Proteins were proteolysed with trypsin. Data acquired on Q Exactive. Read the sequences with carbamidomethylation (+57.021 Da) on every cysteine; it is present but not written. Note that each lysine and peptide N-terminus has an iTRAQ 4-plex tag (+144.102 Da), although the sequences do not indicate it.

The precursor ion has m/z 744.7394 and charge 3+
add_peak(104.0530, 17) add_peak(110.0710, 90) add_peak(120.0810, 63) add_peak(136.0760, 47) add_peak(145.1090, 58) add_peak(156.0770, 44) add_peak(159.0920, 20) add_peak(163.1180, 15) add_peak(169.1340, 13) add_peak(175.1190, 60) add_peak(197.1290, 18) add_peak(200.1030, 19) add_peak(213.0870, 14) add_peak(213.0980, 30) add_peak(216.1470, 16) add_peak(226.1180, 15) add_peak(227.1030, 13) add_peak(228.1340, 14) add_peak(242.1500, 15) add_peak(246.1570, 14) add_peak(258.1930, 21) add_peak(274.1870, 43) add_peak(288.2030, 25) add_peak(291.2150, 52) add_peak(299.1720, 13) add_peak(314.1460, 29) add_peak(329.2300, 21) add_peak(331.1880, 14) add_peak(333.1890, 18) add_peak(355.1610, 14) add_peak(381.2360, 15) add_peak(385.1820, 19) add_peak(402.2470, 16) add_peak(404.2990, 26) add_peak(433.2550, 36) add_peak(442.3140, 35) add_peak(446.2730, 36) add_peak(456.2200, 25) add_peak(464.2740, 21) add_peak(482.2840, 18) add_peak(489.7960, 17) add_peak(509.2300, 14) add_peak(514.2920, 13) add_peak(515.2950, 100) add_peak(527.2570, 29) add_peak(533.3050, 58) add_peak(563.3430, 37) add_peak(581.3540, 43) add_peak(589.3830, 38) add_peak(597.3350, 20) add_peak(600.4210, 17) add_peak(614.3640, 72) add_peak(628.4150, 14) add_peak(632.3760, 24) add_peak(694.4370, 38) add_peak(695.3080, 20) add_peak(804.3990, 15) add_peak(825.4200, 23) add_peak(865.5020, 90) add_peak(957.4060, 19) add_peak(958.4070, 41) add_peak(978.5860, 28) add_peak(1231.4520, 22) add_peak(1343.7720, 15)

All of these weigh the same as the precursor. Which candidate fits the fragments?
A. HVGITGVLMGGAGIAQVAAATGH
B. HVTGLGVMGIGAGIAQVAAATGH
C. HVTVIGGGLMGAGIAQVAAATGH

C fits best.

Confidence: very strong
Peak annotations: 104.0530 -> immonium M, 110.0710 -> immonium H, 145.1090 -> cleaved tag, 156.0770 -> y1, 213.0980 -> y2, 228.1340 -> IGG internal, 242.1500 -> AGI internal, 299.1720 -> AQV internal, 314.1460 -> y3, 381.2360 -> b2, 385.1820 -> y4, 433.2550 -> b8^2+, 456.2200 -> y5, 464.2740 -> b3-H2O, 482.2840 -> b3, 489.7960 -> b9^2+, 527.2570 -> y6, 563.3430 -> b4-H2O, 581.3540 -> b4, 694.4370 -> b5, 825.4200 -> y9, 865.5020 -> b8, 978.5860 -> b9